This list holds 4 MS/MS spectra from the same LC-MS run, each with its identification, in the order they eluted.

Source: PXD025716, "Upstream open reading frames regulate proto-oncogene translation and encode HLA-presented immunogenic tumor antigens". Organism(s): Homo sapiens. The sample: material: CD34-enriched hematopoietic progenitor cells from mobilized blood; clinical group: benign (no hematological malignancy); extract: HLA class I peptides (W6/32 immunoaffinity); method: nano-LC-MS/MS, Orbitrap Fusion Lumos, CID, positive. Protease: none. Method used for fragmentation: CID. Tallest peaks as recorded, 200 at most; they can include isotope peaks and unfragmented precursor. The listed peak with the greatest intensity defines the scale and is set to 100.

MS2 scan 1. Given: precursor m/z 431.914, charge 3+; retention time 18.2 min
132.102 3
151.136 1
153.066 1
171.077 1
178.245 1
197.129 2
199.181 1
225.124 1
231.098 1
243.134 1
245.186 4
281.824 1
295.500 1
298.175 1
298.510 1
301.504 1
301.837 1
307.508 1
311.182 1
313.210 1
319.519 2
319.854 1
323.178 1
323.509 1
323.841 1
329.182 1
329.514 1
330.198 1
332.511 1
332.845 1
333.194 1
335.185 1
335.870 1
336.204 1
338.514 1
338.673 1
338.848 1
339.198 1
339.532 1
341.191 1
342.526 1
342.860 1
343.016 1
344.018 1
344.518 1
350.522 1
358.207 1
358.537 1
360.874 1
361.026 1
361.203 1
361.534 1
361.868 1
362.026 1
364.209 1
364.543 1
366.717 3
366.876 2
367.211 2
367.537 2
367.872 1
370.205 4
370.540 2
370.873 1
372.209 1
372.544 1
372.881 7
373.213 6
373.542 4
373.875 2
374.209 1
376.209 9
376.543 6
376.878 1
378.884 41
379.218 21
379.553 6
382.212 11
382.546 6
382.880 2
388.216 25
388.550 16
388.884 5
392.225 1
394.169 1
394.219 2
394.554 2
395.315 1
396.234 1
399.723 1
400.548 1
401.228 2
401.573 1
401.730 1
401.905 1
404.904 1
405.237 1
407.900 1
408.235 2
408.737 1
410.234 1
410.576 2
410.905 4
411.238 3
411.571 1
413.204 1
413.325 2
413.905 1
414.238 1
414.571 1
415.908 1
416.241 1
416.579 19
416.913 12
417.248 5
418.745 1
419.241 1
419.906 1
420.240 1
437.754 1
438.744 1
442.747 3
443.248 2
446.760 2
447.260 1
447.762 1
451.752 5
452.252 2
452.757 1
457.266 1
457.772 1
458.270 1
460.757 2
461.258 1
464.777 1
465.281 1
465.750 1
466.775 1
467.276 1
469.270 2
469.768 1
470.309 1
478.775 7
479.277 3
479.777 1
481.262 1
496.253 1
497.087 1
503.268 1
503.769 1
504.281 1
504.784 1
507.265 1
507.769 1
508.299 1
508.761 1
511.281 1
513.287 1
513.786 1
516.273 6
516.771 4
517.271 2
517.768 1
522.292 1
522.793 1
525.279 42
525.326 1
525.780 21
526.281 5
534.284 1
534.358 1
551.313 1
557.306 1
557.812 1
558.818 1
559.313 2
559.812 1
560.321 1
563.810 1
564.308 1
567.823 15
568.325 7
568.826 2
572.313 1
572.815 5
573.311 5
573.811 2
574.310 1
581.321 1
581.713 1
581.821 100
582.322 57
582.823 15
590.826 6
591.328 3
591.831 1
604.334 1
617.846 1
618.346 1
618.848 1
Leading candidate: RRYQKSTELL
Probability: 99%
Next best: nothing close
Monoisotopic mass: 1292.7201 Da
Assigned peaks: 581.821: b9²⁺ | 582.322: b9²⁺ iso1 | 525.279: b8²⁺ | 525.780: b8²⁺ iso1 | 582.823: b9²⁺ iso2 | 516.273: b8-H2O²⁺ | 572.815: b9-H2O²⁺ | 526.281: b8²⁺ iso2 | 573.311: b9-H2O²⁺ iso1 | 451.752: b7-H2O²⁺ | 245.186: y2 | 516.771: b8-H2O²⁺ iso1 | 132.102: y1 | 366.717: b5²⁺ | 517.271: b8-H2O²⁺ iso2 | 452.252: b7-H2O²⁺ iso1 | 401.228: b6-H2O²⁺ | 573.811: b9-H2O²⁺ iso2 | 460.757: b7²⁺ | 410.234: b6²⁺ | 401.730: b6-H2O²⁺ iso1 | 461.258: b7²⁺ iso1 | 358.207: b5-NH3²⁺ | 225.124: int. EL-H2O | 243.134: int. EL | 452.757: b7-H2O²⁺ iso2 | 231.098: int. TE | 574.310: b9-H2O²⁺ iso3 | 457.266: y4-H2O | 313.210: b2 | 604.334: b4

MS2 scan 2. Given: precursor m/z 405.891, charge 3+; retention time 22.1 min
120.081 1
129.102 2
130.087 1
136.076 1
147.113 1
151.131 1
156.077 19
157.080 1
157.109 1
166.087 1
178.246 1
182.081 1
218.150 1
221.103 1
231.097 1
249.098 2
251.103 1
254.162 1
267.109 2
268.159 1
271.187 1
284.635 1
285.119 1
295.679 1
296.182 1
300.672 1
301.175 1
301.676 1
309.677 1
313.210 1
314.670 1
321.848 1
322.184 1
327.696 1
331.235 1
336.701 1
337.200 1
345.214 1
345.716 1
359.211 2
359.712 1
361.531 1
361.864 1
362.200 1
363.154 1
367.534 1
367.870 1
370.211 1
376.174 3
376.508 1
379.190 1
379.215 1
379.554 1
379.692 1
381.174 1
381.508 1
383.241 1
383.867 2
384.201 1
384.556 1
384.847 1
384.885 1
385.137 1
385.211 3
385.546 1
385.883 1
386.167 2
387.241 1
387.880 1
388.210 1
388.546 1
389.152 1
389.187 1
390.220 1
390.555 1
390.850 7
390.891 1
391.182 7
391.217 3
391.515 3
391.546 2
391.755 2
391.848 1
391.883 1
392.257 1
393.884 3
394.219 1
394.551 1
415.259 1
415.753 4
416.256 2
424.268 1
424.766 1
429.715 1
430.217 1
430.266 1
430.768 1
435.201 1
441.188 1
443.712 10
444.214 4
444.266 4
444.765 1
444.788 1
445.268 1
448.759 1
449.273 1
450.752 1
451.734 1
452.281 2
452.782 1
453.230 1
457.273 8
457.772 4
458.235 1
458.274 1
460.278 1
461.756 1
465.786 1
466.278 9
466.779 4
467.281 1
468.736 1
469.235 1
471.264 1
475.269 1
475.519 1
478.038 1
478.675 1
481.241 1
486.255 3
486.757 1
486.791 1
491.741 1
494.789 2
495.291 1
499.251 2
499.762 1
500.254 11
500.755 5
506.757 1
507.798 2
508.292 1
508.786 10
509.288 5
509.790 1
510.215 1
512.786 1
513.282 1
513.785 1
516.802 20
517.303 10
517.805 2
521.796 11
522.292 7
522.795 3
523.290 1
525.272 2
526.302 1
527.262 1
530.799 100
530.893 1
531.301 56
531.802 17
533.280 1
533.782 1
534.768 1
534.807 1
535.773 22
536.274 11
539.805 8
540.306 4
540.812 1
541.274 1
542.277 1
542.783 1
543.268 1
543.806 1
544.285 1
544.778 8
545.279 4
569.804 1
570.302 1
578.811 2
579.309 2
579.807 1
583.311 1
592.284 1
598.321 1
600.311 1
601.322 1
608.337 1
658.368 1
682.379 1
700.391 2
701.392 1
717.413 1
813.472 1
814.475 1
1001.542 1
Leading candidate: RRFGTVLTEH
Probability: 90%
Next best: nothing close
Monoisotopic mass: 1214.6520 Da | Source protein: 5-hydroxymethyl-dUMP N-hydrolase (DNPH1, O43598) | Location: 47-56
Assigned peaks: 530.799: b9²⁺ | 531.301: b9²⁺ iso1 | 156.077: y1 | 531.802: b9²⁺ iso2 | 521.796: b9-H2O²⁺ | 466.278: b8²⁺ | 457.273: b8-H2O²⁺ | 457.772: b8-H2O²⁺ iso1 | 466.779: b8²⁺ iso1 | 415.753: b7²⁺ | 499.251: y4 | 267.109: y2-H2O | 700.391: b6-NH3 | 359.211: b6²⁺ | 386.167: y3 | 416.256: b7²⁺ iso1 | 601.322: b5-NH3 | 157.080: y1 iso1 | 467.281: b8²⁺ iso2 | 458.274: b8-H2O²⁺ iso2 | 285.119: y2 | 813.472: b7-NH3 | 120.081: imm. F | 309.677: b5²⁺ | 300.672: b5-H2O²⁺ | 701.392: b6-NH3 iso1 | 598.321: y5 | 313.210: b2 | 481.241: y4-H2O | 296.182: b2-NH3 | 460.278: b3 | 717.413: b6 | 157.109: b2²⁺ | 359.712: b6²⁺ iso1 | 301.175: b5-H2O²⁺ iso1 | 814.475: b7-NH3 iso1 | 608.337: precursor²⁺ | 231.097: int. TE

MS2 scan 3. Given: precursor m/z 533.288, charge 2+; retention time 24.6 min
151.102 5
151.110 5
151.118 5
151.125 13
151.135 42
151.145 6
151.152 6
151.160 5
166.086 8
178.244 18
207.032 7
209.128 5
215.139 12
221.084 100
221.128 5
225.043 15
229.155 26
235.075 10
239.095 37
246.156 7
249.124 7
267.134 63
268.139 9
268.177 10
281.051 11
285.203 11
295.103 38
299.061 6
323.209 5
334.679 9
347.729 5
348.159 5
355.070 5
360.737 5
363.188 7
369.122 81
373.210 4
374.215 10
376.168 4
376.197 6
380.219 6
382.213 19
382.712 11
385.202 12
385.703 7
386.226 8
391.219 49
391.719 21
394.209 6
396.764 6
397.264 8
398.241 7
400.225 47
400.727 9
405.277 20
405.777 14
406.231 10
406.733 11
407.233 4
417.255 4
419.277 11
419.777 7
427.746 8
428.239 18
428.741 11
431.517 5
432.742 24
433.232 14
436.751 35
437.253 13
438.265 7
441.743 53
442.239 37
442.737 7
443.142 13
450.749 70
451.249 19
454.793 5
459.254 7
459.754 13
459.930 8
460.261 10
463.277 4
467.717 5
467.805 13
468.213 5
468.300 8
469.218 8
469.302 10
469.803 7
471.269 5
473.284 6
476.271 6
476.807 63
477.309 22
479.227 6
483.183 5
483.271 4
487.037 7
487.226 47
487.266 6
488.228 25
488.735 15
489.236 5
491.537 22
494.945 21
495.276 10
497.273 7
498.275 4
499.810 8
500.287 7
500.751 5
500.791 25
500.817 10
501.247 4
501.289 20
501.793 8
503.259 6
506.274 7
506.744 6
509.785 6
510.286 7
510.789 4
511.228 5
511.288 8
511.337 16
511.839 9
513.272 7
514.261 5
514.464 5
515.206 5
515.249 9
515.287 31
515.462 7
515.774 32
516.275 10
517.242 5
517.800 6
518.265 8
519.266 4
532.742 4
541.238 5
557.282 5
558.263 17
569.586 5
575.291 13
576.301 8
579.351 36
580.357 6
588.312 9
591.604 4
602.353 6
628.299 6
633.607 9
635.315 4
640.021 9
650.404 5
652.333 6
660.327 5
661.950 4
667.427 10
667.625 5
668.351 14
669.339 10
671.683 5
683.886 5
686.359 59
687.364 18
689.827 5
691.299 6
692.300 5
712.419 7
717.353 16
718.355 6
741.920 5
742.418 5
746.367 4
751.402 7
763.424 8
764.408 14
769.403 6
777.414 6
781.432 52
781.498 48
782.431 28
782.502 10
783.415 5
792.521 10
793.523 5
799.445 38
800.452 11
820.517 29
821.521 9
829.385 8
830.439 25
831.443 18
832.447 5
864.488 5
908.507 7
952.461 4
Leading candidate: QRSDAKITF
Probability: 99%
Next best: nothing close
Monoisotopic mass: 1064.5615 Da | Source protein: Isopentenyl-diphosphate Delta-isomerase 1 (IDI1, Q13907) | Location: 69-77
Assigned peaks: 450.749: b8²⁺ | 267.134: y2 | 686.359: b6 | 441.743: b8-H2O²⁺ | 781.432: b7-H2O | 391.219: b7-H2O²⁺ | 400.225: b7²⁺ | 487.226: b4 | 799.445: b7 | 442.239: b8-NH3²⁺ | 579.351: y5 | 782.431: b7-H2O iso1 | 488.228: b4 iso1 | 391.719: b7-H2O²⁺ iso1 | 451.249: b8²⁺ iso1 | 687.364: b6 iso1 | 558.263: b5 | 668.351: b6-H2O | 800.452: b7 iso1 | 268.139: y2 iso1 | 400.727: b7²⁺ iso1 | 334.679: b6-H2O²⁺ | 166.086: y1 | 469.218: b4-H2O | 442.737: b8-NH3²⁺ iso1 | 249.124: y2-H2O | 380.219: y3 | 580.357: y5 iso1 | 541.238: b5-NH3 | 489.236: b4 iso2

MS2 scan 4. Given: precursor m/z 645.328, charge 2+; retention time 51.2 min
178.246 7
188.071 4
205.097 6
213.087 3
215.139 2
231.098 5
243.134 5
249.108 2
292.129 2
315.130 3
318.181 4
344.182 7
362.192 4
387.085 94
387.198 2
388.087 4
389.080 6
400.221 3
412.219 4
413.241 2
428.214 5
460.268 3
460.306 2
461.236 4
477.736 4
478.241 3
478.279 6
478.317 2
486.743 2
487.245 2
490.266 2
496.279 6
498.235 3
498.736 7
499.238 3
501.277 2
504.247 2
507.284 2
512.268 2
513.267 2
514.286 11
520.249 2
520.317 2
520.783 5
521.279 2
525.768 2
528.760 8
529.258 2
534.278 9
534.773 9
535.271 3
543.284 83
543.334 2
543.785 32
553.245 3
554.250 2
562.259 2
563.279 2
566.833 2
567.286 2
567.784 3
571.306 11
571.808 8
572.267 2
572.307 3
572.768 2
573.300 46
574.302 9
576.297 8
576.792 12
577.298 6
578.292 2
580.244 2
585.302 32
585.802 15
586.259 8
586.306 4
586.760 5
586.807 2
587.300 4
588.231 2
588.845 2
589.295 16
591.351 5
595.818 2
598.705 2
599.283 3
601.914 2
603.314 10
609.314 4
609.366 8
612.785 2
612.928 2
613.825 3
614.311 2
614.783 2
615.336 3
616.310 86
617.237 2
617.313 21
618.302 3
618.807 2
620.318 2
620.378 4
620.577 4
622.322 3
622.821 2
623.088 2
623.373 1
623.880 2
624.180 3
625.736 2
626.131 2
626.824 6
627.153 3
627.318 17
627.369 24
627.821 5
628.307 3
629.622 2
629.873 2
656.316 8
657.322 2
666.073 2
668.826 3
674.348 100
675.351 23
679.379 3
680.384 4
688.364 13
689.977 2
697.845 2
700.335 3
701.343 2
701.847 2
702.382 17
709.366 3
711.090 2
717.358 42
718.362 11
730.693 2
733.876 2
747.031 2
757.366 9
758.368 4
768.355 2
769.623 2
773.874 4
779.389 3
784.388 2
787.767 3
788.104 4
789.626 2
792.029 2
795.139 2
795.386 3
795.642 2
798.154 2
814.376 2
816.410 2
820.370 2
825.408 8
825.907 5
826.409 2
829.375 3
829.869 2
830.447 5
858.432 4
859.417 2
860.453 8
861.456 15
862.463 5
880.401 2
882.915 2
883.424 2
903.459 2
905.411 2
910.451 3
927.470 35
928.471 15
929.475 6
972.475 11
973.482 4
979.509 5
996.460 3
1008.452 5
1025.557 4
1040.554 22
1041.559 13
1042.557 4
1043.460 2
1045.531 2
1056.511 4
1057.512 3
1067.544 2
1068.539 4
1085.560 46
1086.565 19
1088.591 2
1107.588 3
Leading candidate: RETSVTPSNLW
Probability: 99%
Next best: nothing close
Monoisotopic mass: 1288.6412 Da | Source protein: Golgi reassembly-stacking protein 2 (GORASP2, Q9H8Y8) | Location: 80-90
Assigned peaks: 674.348: b6 | 616.310: y5 | 543.284: b10²⁺ | 573.300: b5 | 1085.560: b10 | 717.358: y6 | 543.785: b10²⁺ iso1 | 675.351: b6 iso1 | 617.313: y5 iso1 | 1086.565: b10 iso1 | 718.362: y6 iso1 | 972.475: b9 | 574.302: b5 iso1 | 534.773: b10-NH3²⁺ | 534.278: b10-H2O²⁺ | 205.097: y1 | 231.098: int. ET | 973.482: b9 iso1 | 412.219: int. PSNL | 318.181: y2 | 858.432: b8 | 1068.539: b10-NH3 | 477.736: b9-H2O²⁺ | 599.283: y5-NH3 | 478.241: b9-H2O²⁺ iso1 | 213.087: int. ET-H2O | 700.335: y6-NH3 | 535.271: b10-NH3²⁺ iso1 | 486.743: b9²⁺ | 1067.544: b10-H2O | 387.198: b3 | 701.343: y6-NH3 iso1 | 487.245: b9²⁺ iso1 | 903.459: y8